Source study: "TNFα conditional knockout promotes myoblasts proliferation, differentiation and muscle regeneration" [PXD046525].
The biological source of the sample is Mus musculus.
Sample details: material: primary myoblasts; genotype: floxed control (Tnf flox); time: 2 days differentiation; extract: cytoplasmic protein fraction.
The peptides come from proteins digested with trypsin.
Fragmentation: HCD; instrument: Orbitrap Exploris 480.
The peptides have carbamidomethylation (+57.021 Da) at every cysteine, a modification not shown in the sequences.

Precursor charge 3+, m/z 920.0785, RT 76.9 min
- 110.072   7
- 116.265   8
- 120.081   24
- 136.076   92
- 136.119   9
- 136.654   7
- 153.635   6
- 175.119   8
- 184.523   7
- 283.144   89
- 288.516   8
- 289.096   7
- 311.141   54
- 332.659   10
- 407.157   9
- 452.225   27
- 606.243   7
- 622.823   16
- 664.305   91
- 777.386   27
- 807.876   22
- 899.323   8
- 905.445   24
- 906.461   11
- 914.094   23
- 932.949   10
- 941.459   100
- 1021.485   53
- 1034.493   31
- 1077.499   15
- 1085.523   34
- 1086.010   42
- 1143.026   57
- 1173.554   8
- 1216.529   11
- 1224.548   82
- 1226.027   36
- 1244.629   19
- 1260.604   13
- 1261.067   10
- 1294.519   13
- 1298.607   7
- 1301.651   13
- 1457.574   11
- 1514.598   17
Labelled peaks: no ion series assigned
Peptide: none found
Measured neutral mass: 2757.214 Da